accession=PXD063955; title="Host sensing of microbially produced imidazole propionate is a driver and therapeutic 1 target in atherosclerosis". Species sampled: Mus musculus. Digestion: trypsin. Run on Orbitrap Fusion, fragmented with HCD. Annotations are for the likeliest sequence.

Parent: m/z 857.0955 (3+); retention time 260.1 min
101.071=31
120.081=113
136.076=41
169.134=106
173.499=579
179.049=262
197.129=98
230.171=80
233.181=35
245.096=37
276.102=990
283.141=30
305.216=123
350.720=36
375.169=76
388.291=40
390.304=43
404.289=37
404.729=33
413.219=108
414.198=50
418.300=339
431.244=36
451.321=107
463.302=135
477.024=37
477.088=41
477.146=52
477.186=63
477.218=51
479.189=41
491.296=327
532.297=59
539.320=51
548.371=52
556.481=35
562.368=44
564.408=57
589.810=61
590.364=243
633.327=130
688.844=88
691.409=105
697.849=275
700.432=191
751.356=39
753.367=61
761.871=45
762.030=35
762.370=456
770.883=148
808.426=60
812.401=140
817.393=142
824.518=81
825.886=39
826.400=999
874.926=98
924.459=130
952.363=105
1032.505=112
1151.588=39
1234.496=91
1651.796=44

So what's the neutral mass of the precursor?
Using (m/z − 1.00728) × 3, the mass is 2568.265 Da.

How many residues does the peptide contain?
Its length is 20 residues.

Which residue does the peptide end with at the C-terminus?
Cysteine (C)

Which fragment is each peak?
- imm Q, 101.071
- imm F, 120.081
- int PV-CO, 169.134
- y1, 179.049
- int PV, 197.129
- y2, 276.102
- int PGQ, 283.141
- cleaved tag, 305.216
- y3, 375.169
- a1, 390.304
- b1, 418.300
- int PHED, 479.189
- b7^2, 532.297
- b8^2, 589.810
- b9^2, 633.327
- b10-H2O^2, 688.844
- b10^2, 697.849
- b4, 700.432
- b11-H2O^2, 753.367
- b11^2, 762.370
- b12-H2O^2, 817.393
- b12^2, 826.400
- b13^2, 874.926
- b14^2, 924.459
- b16-H2O^2, 1032.505
- b12, 1651.796

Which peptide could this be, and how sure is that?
{"[TMTpro]-LPGQPHEDSEEQPVFSIVPC[Carbamidomethyl]": 0.99}

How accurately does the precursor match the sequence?
The calculated m/z is 857.0903, so the error is +6.1 ppm.